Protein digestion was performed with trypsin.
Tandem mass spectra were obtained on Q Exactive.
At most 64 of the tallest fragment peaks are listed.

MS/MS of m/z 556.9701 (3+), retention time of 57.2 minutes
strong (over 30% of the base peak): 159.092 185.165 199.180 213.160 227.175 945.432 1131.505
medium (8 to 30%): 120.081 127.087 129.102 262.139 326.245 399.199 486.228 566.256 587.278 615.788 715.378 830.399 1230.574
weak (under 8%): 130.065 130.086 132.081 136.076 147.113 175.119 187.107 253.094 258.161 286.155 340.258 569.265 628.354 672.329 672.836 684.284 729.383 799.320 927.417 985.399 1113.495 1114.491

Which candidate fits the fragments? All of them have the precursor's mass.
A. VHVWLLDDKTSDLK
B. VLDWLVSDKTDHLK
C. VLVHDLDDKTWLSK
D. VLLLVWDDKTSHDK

The answer is VLLLVWDDKTSHDK, option D. b and y ions with a match: 1 for A, 2 for B, 2 for C and 15 for D.

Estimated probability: 99%
Ions assigned:
a2: 185.165
internal LL: 227.175
internal LL-CO: 199.180
y9: 1131.505
b2: 213.160
y8: 945.432
imm. W: 159.092
y9++: 566.256
y7: 830.399
y5: 587.278
y1-H2O: 129.102
y10++: 615.788
y6: 715.378
y10: 1230.574
y4: 486.228
y2: 262.139
y3: 399.199
b3: 326.245
y1: 147.113
y5-H2O: 569.265
y1-NH3: 130.086
internal HD: 253.094
internal VW: 286.155
internal VW-CO: 258.161
y8-H2O: 927.417
internal LLL: 340.258
y9-H2O isotope: 1114.491
y9-H2O: 1113.495
y11++: 672.329